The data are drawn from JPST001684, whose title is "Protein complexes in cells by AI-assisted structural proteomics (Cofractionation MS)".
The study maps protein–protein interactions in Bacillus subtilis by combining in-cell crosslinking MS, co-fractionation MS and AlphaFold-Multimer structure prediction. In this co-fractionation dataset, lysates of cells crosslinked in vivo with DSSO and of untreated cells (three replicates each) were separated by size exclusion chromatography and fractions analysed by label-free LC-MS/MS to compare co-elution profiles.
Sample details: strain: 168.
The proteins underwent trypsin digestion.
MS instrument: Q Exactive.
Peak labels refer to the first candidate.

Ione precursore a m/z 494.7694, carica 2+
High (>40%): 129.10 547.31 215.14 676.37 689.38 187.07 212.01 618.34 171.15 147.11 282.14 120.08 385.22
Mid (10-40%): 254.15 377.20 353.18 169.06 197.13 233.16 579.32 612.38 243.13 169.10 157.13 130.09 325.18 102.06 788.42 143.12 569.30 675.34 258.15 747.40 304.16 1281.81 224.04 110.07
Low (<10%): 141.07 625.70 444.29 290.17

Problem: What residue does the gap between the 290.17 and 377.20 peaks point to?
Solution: The two peaks differ by 87.03; this matches serine (S), residue mass 87.03.

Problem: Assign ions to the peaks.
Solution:
y1 147.11
y2 290.17
y3 377.20
y5 547.31
y6 618.34
y7 689.38
b2 187.07
y1-H2O 129.10
y1-NH3 130.09
b2-H2O 169.06
b3-H2O 282.14
b4-H2O 353.18
a1 102.06
int GLS 258.15

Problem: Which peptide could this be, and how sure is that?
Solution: EGIAAGLSE(+14.02)K 85%

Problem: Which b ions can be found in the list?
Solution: b2.

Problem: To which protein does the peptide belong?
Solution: Aerobic glycerol-3-phosphate dehydrogenase (glpD, P18158), residues 434 to 443.